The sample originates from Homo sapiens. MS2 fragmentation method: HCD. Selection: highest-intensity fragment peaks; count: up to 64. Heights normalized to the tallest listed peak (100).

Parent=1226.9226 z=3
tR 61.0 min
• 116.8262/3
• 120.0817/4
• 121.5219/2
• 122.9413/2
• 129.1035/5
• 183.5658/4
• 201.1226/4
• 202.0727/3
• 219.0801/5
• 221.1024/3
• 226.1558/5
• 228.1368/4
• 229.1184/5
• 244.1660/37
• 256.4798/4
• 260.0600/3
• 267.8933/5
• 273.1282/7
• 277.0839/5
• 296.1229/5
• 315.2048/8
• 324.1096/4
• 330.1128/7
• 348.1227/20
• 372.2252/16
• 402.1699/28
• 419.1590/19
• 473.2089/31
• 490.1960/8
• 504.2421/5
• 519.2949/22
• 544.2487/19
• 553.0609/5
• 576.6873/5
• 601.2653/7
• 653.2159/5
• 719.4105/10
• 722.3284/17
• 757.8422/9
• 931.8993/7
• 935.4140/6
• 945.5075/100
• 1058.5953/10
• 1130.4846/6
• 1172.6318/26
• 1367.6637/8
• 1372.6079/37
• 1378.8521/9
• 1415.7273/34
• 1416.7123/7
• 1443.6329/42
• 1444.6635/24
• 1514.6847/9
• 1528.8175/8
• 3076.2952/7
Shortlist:
- (ac)-MVEAAGEDERELAAEM(ox)AAAFLNENLPESIFGAPK - 99%
Modifications: acetylation on the N-terminus and oxidation on M16
Chemical formula: C159H248N40O56S2
Monoisotopic mass: 3677.7229 Da
Error: +6.3 ppm
Matched intensity: 81%
Cleavages seen: 19 of 33
Source protein: Splicing factor 3B subunit 3 (SF3B3, Q15393)
Position in protein: 823-856
Species: Homo sapiens
Stretches of unproven order: M1-V2, E7-R10, E11-L12, E15-F20, N22-E23, P26-E27, S28-I29, P33-K34
Fragment assignments:
• 116.8262/3 unassigned
• 120.0817/4 imm F
• 121.5219/2 unassigned
• 122.9413/2 unassigned
• 129.1035/5 y1-H2O
• 183.5658/4 unassigned
• 201.1226/4 internal-SI
• 202.0727/3 unassigned
• 219.0801/5 internal-M(ox)A
• 221.1024/3 unassigned
• 226.1558/5 y2-H2O
• 228.1368/4 internal-LN
• 229.1184/5 internal-VE
• 244.1660/37 y2
• 256.4798/4 unassigned
• 260.0600/3 unassigned
• 267.8933/5 unassigned
• 273.1282/7 b2
• 277.0839/5 internal-EM(ox)
• 296.1229/5 unassigned
• 315.2048/8 y3
• 324.1096/4 unassigned
• 330.1128/7 internal-AEM(ox)-H2O
• 348.1227/20 internal-AEM(ox)
• 372.2252/16 y4
• 402.1699/28 b3
• 419.1590/19 internal-AAEM(ox)
• 473.2089/31 b4
• 490.1960/8 unassigned
• 504.2421/5 unassigned
• 519.2949/22 y5
• 544.2487/19 b5
• 553.0609/5 unassigned
• 576.6873/5 unassigned
• 601.2653/7 b6
• 653.2159/5 unassigned
• 719.4105/10 y7
• 722.3284/17 b13^2
• 757.8422/9 b14^2
• 931.8993/7 unassigned
• 935.4140/6 unassigned
• 945.5075/100 y9
• 1058.5953/10 y10
• 1130.4846/6 b10
• 1172.6318/26 y11
• 1367.6637/8 unassigned
• 1372.6079/37 b12
• 1378.8521/9 unassigned
• 1415.7273/34 y13
• 1416.7123/7 unassigned
• 1443.6329/42 b13
• 1444.6635/24 unassigned
• 1514.6847/9 b14
• 1528.8175/8 y14
• 3076.2952/7 unassigned